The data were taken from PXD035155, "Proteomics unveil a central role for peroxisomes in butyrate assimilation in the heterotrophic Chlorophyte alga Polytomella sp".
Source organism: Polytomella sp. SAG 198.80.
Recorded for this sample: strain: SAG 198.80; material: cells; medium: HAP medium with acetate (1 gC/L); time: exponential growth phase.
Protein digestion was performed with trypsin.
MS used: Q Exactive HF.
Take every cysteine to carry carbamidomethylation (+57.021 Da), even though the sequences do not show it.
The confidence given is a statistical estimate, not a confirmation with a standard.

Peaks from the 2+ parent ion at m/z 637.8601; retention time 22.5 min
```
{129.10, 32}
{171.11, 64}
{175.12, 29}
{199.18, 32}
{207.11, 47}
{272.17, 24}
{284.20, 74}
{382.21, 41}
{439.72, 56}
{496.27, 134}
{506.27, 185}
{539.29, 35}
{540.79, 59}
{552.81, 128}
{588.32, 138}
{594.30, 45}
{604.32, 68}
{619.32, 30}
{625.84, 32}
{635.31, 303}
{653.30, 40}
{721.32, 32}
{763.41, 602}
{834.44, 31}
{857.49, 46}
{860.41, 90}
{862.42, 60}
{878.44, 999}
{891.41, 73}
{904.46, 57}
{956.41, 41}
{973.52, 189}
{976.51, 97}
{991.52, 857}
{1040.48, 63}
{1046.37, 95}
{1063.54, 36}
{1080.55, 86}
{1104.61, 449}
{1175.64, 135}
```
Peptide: VALLDKESFPR - high
Chemical formula: C58H95N15O17; Error: +2.0 ppm; Explained intensity: 75%; Cleavages seen: 9 of 10; Observed mass: 1273.706 Da
Peak annotations:
- y7, 878.44
- y8, 991.52
- y6, 763.41
- y9, 1104.61
- y5, 635.31
- y4, 506.27
- y10 2+, 588.32
- y10, 1175.64
- y8 2+, 496.27
- y9 2+, 552.81
- b3, 284.20
- b2, 171.11
- y7 2+, 439.72
- y6 2+, 382.21
- y1, 175.12
- y2, 272.17